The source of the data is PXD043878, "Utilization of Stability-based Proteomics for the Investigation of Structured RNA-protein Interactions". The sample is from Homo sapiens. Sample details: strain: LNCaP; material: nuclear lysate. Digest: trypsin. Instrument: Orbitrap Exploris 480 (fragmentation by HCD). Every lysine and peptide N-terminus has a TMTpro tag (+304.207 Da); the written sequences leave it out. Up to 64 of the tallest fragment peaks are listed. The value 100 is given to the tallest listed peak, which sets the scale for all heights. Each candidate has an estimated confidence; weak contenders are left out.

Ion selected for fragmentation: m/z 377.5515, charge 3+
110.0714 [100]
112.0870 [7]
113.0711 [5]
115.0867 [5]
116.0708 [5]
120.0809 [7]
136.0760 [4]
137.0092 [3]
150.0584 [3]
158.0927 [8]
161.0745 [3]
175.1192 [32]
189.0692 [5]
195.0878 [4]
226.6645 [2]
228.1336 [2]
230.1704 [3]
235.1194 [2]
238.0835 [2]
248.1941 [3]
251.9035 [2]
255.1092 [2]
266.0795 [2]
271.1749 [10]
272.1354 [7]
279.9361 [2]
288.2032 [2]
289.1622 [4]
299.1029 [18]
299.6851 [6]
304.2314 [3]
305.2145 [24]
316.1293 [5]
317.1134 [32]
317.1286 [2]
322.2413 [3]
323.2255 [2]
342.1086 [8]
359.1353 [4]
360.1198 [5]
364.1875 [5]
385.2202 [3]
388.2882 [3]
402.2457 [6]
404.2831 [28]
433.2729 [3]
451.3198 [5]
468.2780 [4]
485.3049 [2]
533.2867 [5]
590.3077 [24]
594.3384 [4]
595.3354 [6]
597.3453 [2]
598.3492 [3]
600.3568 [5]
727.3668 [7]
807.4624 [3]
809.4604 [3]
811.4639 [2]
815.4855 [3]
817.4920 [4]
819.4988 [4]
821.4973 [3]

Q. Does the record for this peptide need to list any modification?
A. No, there is none to report.

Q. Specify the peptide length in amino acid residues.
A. Residue count: 7.

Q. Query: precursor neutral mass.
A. 1129.633 Da, which is the difference m/z − 1.00728 multiplied by 3.

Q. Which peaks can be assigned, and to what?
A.
175.1192 y1 +R
289.1622 y2 +N
402.2457 y3 +L
533.2867 y4 +M
590.3077 y5 +G
727.3668 y6 +H
364.1875 y6^2
404.2831 b1 +V
271.1749 b2^2 +H
299.6851 b3^2 +G
158.0927 y1-NH3
272.1354 y2-NH3
385.2202 y3-NH3
161.0745 internal-GM-CO
189.0692 internal-GM
195.0878 internal-HG
228.1336 internal-LN
110.0714 Imm-H
112.0870 Imm-R-NH3
305.2145 cleaved tag

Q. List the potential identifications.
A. VHGMLNR
Conf.: 99%

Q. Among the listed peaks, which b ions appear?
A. b1, b2 and b3.

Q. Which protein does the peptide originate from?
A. Nesprin-2 (SYNE2, Q8WXH0), residues 5154 to 5160.